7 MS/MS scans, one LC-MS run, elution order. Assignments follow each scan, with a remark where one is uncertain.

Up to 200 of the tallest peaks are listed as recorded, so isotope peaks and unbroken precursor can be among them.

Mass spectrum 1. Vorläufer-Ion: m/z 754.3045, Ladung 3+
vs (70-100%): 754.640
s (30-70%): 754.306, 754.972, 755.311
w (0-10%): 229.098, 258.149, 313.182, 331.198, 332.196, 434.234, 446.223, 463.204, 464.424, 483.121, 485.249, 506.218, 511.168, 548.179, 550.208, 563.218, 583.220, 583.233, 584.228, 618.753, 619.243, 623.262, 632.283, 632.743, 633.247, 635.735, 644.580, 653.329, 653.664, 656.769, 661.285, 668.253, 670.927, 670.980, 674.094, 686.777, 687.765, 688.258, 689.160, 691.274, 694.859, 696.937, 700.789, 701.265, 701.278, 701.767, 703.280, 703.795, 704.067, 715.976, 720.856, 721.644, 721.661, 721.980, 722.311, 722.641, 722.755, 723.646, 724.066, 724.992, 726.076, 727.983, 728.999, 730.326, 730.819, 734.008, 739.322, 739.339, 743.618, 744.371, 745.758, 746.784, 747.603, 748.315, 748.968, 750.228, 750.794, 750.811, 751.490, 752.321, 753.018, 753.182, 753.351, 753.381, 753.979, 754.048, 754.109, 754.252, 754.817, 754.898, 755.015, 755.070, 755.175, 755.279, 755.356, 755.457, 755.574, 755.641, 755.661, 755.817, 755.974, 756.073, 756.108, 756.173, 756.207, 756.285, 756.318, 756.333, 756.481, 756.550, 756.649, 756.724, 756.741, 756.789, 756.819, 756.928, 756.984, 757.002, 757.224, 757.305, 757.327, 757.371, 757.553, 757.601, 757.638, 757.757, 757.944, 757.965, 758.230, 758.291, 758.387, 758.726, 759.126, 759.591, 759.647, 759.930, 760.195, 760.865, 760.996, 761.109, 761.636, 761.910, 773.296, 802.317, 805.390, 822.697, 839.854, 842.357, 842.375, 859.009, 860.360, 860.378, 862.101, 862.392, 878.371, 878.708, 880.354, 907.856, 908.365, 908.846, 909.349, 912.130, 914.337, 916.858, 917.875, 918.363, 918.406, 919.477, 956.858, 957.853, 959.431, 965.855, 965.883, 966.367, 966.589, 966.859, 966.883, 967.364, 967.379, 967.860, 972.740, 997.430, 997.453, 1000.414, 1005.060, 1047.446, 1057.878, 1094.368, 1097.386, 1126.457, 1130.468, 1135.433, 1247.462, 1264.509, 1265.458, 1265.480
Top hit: TASRS[Phospho]PASC[Carbamidomethyl]HEHPMADDPSK, probability 45%; TAS[Phospho]RSPASC[Carbamidomethyl]HEHPMADDPSK, probability 25%; T[Phospho]ASRSPASC[Carbamidomethyl]HEHPMADDPSK, probability 20%
The fragments leave the site open.
Assignments (first sequence): 313.18 is y3-H2O+, 331.20 is y3+, 446.22 is y4+, 485.25 is b5-H3PO4+, 583.22 is b5+, 584.23 is b5+ isotope, 623.26 is y11-H2O++, 632.28 is y6+, 632.74 is b11++, 653.33 is b7-H3PO4+, 701.28 is b12++, 703.28 is y12-H2O++, 721.64 is p-H3PO4+++, 721.98 is p-H3PO4+++ isotope, 722.31 is p-H3PO4+++ 2nd isotope, 722.64 is p-H3PO4+++ 3rd isotope, 746.78 is y13-H2O++, 748.32 is p-H2O+++, 754.31 is p+++, 754.64 is p+++ isotope, 754.97 is p+++ 2nd isotope, 839.85 is y15++, 842.36 is y8-H2O+, 860.38 is y8+, 914.34 is y16-H2O++, 916.86 is b17-H3PO4++, 956.86 is b17-H2O++, 965.86 is b17++, 997.43 is y9+, 1126.46 is y10+, 1135.43 is b10+, 1247.46 is b11-NH3+

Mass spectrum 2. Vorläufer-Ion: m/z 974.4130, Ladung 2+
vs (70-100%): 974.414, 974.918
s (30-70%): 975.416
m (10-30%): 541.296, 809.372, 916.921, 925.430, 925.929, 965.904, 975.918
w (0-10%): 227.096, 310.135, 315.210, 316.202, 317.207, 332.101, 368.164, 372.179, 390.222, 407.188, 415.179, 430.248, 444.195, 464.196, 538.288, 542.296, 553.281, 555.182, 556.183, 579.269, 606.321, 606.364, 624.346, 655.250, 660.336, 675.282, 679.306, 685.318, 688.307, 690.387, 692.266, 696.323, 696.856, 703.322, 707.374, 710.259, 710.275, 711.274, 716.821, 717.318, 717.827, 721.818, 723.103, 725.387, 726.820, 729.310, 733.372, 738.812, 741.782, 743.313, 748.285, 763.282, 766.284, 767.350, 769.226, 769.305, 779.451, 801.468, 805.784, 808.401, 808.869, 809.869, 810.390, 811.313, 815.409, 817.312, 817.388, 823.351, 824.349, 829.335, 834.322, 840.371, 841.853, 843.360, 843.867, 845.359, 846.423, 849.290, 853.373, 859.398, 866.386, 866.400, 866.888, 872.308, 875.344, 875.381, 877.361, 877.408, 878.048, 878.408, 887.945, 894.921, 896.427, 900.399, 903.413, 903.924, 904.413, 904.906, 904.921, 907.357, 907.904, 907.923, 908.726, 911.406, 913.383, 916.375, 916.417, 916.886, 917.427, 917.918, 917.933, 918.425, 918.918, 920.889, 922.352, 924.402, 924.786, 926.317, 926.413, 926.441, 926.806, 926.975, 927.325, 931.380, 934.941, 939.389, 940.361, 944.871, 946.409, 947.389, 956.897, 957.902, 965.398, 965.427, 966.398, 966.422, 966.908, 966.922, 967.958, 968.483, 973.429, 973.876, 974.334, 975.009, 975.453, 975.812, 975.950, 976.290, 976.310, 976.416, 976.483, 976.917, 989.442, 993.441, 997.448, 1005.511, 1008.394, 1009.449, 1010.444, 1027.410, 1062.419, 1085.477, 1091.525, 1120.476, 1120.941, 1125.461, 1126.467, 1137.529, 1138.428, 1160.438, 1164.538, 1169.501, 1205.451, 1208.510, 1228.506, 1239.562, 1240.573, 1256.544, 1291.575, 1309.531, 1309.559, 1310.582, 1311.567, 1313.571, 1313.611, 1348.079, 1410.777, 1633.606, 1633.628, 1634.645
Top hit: GC[Carbamidomethyl]NPSGHTQSVTT[Phospho]PEPAK, probability 55%; GC[Carbamidomethyl]NPSGHTQS[Phospho]VTTPEPAK, probability 30%; GC[Carbamidomethyl]NPSGHTQSVT[Phospho]TPEPAK, probability 15%
The fragments leave the site open.
Assignments (first sequence): 332.10 is b3+, 541.30 is y5+, 542.30 is y5+ isotope, 556.18 is b6-NH3+, 624.35 is y6-H3PO4+, 679.31 is y12-H2O++, 688.31 is y12++, 692.27 is b7-H2O+, 710.28 is b7+, 716.82 is y13++, 725.39 is y7-H3PO4+, 808.87 is y15++, 811.31 is b8+, 817.31 is b15++, 823.35 is y7+, 824.35 is y7+ isotope, 922.35 is b9-NH3+, 925.43 is p-H3PO4++, 925.93 is p-H3PO4++ isotope, 939.39 is b9+, 965.40 is p-H2O++, 965.90 is p-NH3++, 966.40 is p-NH3++ isotope, 966.91 is p-NH3++ 2nd isotope, 974.41 is p++, 974.92 is p++ isotope, 975.42 is p++ 2nd isotope, 975.92 is p++ 3rd isotope, 1008.39 is b10-H2O+, 1009.45 is y9+, 1010.44 is y9+ isotope, 1120.48 is y10-NH3+, 1125.46 is b11+, 1126.47 is b11+ isotope, 1137.53 is y10+, 1208.51 is b12-H2O+, 1309.56 is b13-H3PO4+, 1633.63 is b15+, 1634.65 is b15+ isotope

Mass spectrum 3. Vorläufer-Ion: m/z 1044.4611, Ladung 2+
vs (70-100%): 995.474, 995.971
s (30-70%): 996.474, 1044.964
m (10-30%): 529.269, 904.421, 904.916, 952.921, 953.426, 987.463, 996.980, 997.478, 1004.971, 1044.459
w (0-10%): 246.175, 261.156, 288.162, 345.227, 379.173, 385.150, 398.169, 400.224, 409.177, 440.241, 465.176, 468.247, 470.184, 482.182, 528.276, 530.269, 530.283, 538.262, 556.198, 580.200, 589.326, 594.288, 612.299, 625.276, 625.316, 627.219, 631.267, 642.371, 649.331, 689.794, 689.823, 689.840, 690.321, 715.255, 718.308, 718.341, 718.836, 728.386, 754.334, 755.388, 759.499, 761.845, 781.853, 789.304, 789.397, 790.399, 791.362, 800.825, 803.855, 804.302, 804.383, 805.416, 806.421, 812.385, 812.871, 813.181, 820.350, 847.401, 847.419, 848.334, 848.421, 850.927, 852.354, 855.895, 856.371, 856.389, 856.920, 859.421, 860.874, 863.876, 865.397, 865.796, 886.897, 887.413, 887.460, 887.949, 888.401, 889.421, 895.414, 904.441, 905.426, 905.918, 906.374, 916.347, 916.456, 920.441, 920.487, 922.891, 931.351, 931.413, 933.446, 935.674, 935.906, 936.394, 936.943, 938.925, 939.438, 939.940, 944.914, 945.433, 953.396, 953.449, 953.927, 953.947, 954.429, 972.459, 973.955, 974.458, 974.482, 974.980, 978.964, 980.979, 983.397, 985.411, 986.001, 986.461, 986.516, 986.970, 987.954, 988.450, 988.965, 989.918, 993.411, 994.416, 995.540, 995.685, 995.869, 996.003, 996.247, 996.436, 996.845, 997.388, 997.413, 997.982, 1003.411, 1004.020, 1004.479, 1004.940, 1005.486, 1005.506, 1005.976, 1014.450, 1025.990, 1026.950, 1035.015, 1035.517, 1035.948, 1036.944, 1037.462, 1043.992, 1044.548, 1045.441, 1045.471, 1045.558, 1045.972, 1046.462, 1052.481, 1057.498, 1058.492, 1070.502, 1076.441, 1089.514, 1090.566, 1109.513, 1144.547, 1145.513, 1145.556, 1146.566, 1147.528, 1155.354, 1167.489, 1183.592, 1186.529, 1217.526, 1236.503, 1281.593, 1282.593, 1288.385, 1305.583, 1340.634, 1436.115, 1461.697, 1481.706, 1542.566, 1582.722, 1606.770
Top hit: LS[Phospho]PSTSGPHSHDYLPQER, probability 99%
PTMs: phosphorylation on S2 | Theoretical neutral mass: 2086.9109 Da | Residues whose order the peaks leave open: L1-S2, Y13-L14, P15-R18
Assignments: 379.17 is int. SGPH, 465.18 is b4+, 468.25 is b5-H3PO4+, 529.27 is y4+, 530.27 is y4+ isotope, 612.30 is b7-H3PO4+, 689.82 is y11++, 690.32 is y11++ isotope, 718.34 is y12++, 761.85 is y13++, 789.30 is b8-H2O+, 803.86 is y14-NH3++, 805.42 is y6+, 806.42 is y6+ isotope, 812.39 is y14++, 855.90 is y15++, 856.39 is y15++ isotope, 895.41 is y16-H2O++, 904.42 is y16++, 904.92 is y16++ isotope, 905.43 is y16++ 2nd isotope, 920.44 is y7+, 933.45 is b10-H3PO4+, 938.93 is y17-H3PO4++, 995.47 is p-H3PO4++, 1035.95 is p-NH3++, 1044.46 is p++, 1044.96 is p++ isotope, 1045.47 is p++ 2nd isotope, 1045.97 is p++ 3rd isotope, 1057.50 is y8+, 1058.49 is y8+ isotope, 1070.50 is b11-H3PO4+, 1144.55 is y9+, 1145.56 is y9+ isotope, 1146.57 is y9+ 2nd isotope, 1281.59 is y10+, 1282.59 is y10+ isotope, 1461.70 is b14-H3PO4+

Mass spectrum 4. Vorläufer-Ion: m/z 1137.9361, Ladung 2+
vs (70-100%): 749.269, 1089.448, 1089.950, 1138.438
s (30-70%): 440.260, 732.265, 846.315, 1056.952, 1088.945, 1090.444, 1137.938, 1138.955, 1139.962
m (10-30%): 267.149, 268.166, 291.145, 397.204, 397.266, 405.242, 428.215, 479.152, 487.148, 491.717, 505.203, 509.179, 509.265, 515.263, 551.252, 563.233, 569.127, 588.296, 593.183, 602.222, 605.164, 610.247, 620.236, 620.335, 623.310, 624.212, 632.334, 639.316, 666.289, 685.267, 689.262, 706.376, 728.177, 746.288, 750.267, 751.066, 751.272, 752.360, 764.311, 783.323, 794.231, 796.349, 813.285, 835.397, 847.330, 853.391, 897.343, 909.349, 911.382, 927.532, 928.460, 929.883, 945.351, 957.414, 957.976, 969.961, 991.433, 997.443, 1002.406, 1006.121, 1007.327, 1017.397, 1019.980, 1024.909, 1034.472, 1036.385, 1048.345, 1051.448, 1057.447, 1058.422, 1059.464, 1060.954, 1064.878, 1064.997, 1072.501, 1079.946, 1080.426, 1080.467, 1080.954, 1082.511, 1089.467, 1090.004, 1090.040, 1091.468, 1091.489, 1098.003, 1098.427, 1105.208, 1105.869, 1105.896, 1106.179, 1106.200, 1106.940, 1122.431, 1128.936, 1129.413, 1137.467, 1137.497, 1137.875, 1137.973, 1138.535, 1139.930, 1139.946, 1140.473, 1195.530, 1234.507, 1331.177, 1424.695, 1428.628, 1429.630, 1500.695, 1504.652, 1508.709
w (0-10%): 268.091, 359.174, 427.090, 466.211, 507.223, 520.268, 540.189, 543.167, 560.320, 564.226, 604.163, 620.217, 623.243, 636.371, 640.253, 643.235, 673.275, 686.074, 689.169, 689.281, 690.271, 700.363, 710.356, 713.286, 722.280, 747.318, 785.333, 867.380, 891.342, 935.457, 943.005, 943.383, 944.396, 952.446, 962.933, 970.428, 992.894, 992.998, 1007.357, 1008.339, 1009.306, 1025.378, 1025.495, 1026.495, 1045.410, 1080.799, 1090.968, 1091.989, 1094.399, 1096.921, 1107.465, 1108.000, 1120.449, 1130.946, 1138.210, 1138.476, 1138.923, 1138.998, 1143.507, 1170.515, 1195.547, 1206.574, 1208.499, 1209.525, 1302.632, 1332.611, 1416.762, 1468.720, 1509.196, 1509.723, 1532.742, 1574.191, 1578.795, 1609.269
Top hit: KNDM[Oxidation]DEPPPLDYGS[Phospho]GEDDGK, probability 99%
PTMs: oxidation on M4 and phosphorylation on S14 | Theoretical neutral mass: 2273.8672 Da | Residues whose order the peaks leave open: K1-M4, P9-D11, Y12-G15, E16-D18
Assignments: 505.20 is b4+, 563.23 is y5+, 602.22 is b5-H2O+, 620.24 is b5+, 666.29 is y13-H3PO4++, 689.26 is y7-H3PO4+, 690.27 is y7-H3PO4+ isotope, 732.27 is b6-NH3+, 746.29 is y8-H3PO4+, 749.27 is b6+, 750.27 is b6+ isotope, 751.27 is b6+ 2nd isotope, 846.32 is b7+, 909.35 is y9-H3PO4+, 929.88 is b17-H3PO4++, 943.38 is b8+, 1007.33 is y9+, 1008.34 is y9+ isotope, 1024.91 is y19-H3PO4++, 1036.39 is b18++, 1064.88 is b19++, 1088.95 is p-H3PO4++, 1089.45 is p-H3PO4++ isotope, 1089.95 is p-H3PO4++ 2nd isotope, 1090.44 is p-H3PO4++ 3rd isotope, 1128.94 is p-H2O++, 1129.41 is p-NH3++, 1137.94 is p++, 1138.44 is p++ isotope, 1234.51 is y12-H3PO4+, 1428.63 is y14-H3PO4+, 1429.63 is y14-H3PO4+ isotope

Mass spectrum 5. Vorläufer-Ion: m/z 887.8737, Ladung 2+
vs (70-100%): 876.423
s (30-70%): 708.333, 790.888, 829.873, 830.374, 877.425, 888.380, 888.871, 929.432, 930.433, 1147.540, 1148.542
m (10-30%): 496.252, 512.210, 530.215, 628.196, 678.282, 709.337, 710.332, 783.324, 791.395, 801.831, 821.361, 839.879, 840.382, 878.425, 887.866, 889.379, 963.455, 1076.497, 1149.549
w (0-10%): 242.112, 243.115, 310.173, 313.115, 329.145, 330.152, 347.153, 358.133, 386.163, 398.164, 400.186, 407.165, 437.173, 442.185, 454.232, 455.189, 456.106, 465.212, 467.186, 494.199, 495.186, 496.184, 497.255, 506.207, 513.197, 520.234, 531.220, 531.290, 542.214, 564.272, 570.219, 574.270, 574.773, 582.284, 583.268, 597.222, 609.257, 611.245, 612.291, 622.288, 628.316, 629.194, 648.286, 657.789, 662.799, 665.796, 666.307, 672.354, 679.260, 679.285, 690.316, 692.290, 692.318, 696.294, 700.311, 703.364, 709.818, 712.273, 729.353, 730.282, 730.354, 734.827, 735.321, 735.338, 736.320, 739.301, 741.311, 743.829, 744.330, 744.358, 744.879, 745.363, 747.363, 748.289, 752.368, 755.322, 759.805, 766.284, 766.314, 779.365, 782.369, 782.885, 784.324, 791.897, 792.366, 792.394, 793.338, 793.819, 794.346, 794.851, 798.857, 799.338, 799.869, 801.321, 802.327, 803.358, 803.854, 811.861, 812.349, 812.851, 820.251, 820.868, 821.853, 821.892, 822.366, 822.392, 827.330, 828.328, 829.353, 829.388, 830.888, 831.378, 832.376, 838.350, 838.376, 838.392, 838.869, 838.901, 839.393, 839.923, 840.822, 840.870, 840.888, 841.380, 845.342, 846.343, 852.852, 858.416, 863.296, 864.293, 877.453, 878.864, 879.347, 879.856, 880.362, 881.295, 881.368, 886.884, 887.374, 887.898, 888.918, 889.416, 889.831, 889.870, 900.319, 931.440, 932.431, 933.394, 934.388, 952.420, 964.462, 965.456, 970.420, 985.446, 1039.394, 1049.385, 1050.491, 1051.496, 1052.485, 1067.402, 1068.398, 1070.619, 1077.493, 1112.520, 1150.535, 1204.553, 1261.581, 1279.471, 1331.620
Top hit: ATSSS[Phospho]NPSSPAPDWYK, probability 65%; ATSS[Phospho]SNPSSPAPDWYK, probability 20%; ATS[Phospho]SSNPSSPAPDWYK, probability 10%
The fragments leave the site open.
Assignments (first sequence): 242.11 is b3-H2O+, 310.17 is y2+, 329.15 is b4-H2O+, 347.15 is b4+, 386.16 is int. NPSS, 496.25 is y3+, 497.26 is y3+ isotope, 530.22 is b6-H3PO4+, 531.22 is b6-H3PO4+ isotope, 574.27 is y10++, 574.77 is y10++ isotope, 622.29 is y11-H2O++, 628.20 is b6+, 629.19 is b6+ isotope, 665.80 is y12-H3PO4++, 690.32 is y5-H2O+, 708.33 is y5+, 709.34 is y5+ isotope, 779.37 is y6+, 801.32 is b9-H3PO4+, 801.83 is y14++, 802.33 is y14++ isotope, 803.36 is y15-H3PO4++, 803.85 is y15-H3PO4++ isotope, 858.42 is y7-H2O+, 876.42 is y7+, 877.43 is y7+ isotope, 878.43 is y7+ 2nd isotope, 878.86 is p-H2O++, 879.35 is p-NH3++, 879.86 is p-NH3++ isotope, 880.36 is p-NH3++ 2nd isotope, 881.30 is b9-H2O+, 887.87 is p++, 963.46 is y8+, 964.46 is y8+ isotope, 1049.39 is b11-H2O+, 1050.49 is y9+, 1067.40 is b11+, 1068.40 is b11+ isotope, 1147.54 is y10+, 1148.54 is y10+ isotope, 1149.55 is y10+ 2nd isotope, 1261.58 is y11+, 1279.47 is b13+

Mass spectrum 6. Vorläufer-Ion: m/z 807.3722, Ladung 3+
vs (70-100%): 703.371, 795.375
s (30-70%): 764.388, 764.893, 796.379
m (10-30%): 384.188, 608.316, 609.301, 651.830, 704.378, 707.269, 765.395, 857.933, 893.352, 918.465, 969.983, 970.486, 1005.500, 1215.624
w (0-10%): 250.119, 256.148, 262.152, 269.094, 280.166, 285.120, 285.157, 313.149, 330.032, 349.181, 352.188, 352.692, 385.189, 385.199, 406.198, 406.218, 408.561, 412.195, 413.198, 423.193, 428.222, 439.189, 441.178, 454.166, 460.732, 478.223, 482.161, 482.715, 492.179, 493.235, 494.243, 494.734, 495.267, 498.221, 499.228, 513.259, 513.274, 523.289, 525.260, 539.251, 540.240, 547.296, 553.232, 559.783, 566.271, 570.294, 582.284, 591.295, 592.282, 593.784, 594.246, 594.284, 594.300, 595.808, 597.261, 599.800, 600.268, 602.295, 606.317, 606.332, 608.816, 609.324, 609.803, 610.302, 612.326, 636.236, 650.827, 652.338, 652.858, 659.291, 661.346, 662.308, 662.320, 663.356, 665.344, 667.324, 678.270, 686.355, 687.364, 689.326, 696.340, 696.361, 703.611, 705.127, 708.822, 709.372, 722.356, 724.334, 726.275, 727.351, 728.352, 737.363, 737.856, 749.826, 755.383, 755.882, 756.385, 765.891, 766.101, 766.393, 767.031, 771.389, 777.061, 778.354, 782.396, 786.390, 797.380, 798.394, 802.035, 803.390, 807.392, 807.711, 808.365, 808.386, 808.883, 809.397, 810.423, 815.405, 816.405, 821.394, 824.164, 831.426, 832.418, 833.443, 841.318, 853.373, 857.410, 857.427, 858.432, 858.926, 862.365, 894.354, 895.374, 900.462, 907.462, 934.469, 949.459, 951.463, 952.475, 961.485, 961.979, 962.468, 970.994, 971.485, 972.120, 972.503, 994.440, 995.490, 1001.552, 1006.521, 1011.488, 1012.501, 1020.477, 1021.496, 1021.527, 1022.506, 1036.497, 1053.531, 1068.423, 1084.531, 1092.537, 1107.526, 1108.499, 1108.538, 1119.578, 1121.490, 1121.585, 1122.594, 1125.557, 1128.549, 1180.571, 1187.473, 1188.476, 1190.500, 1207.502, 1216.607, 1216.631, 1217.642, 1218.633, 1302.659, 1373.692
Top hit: S[Phospho]QSVPGAWPGASPLSSQPLSGSSR, probability 60%; SQS[Phospho]VPGAWPGASPLSSQPLSGSSR, probability 40%
The fragments leave the site open.
Assignments (first sequence): 262.15 is y2+, 285.12 is b3-H3PO4+, 313.15 is int. SQP, 349.18 is y3+, 352.19 is y7++, 384.19 is b4-H3PO4+, 385.19 is b4-H3PO4+ isotope, 406.20 is y4+, 412.20 is int. PGAW, 413.20 is int. PGAW isotope, 454.17 is a4+, 482.16 is b4+, 493.24 is y5+, 494.24 is y5+ isotope, 494.73 is y10-NH3++, 566.27 is int. PGAWPG, 599.80 is y12-NH3++, 606.32 is y6+, 608.32 is y12++, 608.82 is y12++ isotope, 609.30 is b7-H3PO4+, 610.30 is b7-H3PO4+ isotope, 636.24 is b6+, 651.83 is y13++, 652.34 is y13++ isotope, 703.37 is y7+, 704.38 is y7+ isotope, 707.27 is b7+, 755.38 is y16-H2O++, 755.88 is y16-NH3++, 764.39 is y16++, 764.89 is y16++ isotope, 765.40 is y16++ 2nd isotope, 765.89 is y16++ 3rd isotope, 795.38 is b8-H3PO4+, 796.38 is b8-H3PO4+ isotope, 797.38 is b8-H3PO4+ 2nd isotope, 831.43 is y8+, 857.43 is y17++, 893.35 is b8+, 894.35 is b8+ isotope, 918.47 is y9+, 969.98 is y20++, 970.49 is y20++ isotope, 970.99 is y20++ 2nd isotope, 1005.50 is y10+, 1020.48 is b11-H3PO4+, 1107.53 is b12-H3PO4+, 1187.47 is b12-H2O+, 1188.48 is b12-H2O+ isotope, 1215.62 is y12+, 1216.63 is y12+ isotope, 1217.64 is y12+ 2nd isotope, 1302.66 is y13+, 1373.69 is y14+

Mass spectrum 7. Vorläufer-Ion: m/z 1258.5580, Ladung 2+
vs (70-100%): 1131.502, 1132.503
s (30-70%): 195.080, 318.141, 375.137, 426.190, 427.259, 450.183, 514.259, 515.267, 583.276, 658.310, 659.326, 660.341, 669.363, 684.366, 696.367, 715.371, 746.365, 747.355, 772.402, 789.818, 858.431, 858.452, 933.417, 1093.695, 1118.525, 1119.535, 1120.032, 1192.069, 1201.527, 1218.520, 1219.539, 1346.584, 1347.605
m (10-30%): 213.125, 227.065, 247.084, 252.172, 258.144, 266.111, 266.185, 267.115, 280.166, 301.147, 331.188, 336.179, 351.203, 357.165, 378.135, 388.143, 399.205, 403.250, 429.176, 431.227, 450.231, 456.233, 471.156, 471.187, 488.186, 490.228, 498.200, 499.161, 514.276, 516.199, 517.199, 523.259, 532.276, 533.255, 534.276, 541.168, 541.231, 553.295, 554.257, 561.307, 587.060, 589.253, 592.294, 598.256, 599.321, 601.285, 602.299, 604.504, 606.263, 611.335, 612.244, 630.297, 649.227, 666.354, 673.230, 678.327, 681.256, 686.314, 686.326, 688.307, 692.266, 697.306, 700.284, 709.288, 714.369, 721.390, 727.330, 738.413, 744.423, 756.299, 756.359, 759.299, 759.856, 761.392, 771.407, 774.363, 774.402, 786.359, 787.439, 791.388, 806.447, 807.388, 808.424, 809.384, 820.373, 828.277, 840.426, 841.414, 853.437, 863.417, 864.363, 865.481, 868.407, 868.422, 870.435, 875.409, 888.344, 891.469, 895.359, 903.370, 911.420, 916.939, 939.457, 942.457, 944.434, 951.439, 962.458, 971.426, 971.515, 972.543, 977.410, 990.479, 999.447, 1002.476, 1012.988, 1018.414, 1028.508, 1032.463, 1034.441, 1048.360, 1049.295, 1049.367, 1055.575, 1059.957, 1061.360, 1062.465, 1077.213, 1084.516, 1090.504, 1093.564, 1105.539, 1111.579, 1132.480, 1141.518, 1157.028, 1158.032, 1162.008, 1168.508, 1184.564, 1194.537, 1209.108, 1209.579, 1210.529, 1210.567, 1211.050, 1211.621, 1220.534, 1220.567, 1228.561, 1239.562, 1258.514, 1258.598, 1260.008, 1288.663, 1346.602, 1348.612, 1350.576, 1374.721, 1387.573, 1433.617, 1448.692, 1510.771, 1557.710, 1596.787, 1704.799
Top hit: LS[Phospho]PAYSLGSLTGASPC[Carbamidomethyl]QSPC[Carbamidomethyl]VQR, probability 80%; LSPAYS[Phospho]LGSLTGASPC[Carbamidomethyl]QSPC[Carbamidomethyl]VQR, probability 5%
The fragments leave the site open.
Assignments (first sequence): 280.17 is b3-H3PO4+, 351.20 is b4-H3PO4+, 378.14 is b3+, 514.26 is b5-H3PO4+, 515.27 is b5-H3PO4+ isotope, 601.29 is b6-H3PO4+, 612.24 is b5+, 659.33 is y5+, 681.26 is b6-H2O+, 714.37 is b7-H3PO4+, 746.37 is y6+, 771.41 is b8-H3PO4+, 858.43 is b9-H3PO4+, 944.43 is y18-NH3++, 971.52 is b10-H3PO4+, 1034.44 is y8+, 1118.53 is y21++, 1131.50 is y9+, 1132.50 is y9+ isotope, 1201.53 is y10-NH3+, 1209.58 is p-H3PO4++, 1218.52 is y10+, 1346.58 is y12+, 1704.80 is y16+

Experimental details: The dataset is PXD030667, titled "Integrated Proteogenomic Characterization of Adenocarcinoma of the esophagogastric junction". The sample analysed here came from Homo sapiens. Proteogenomic study of adenocarcinoma of the esophagogastric junction (AEG), profiling the proteome and phosphoproteome of tumor tissues and paired normal adjacent tissues from 103 untreated patients. Tumor versus normal differences and proteomic subtypes of tumors were examined. Digestion of the proteins employed trypsin. These spectra were measured on autoflex.